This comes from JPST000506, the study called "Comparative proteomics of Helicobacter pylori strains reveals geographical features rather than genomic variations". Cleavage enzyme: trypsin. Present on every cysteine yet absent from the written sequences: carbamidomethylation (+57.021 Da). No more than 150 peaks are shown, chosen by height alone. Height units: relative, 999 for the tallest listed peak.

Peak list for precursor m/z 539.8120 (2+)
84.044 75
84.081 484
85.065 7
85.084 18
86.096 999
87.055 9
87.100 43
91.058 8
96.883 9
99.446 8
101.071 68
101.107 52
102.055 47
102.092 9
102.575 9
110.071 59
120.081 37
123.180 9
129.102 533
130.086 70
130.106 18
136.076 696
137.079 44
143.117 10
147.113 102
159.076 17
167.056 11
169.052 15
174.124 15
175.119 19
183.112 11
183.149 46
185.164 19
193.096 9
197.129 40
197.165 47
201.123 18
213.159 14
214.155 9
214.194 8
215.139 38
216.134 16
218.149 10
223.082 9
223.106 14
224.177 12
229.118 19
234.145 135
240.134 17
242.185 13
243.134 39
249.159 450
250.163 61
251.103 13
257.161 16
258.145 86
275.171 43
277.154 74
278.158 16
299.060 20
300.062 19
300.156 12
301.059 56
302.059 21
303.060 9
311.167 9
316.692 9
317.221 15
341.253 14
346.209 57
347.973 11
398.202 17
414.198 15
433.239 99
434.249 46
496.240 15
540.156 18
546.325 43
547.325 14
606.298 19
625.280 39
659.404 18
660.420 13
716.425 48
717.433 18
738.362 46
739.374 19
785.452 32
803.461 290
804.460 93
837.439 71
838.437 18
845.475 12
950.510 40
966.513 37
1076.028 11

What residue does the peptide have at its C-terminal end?
Lysine (K)

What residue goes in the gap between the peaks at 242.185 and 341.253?
The observed gap, 99.068, agrees with the residue mass of valine (V), 99.068.

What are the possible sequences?
KLVIEFDSK
ID confidence: 0.99
Competing matches: none

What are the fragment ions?
84.04	imm(E-H2O)
84.08	imm(K-NH3)
85.08	imm(K-NH3) isotope
86.10	imm(L/I)
87.10	imm(L/I) isotope
101.11	a1
102.06	imm(E)
120.08	imm(F)
129.10	y1-H2O
130.09	y1-NH3
130.11	y1-H2O isotope
147.11	y1
214.19	a2
216.13	y2-H2O
224.18	b2-H2O
234.15	y2
242.19	b2
341.25	b3
496.24	y4
625.28	y5
738.36	y6
837.44	y7
838.44	y7 isotope
845.48	b7
950.51	y8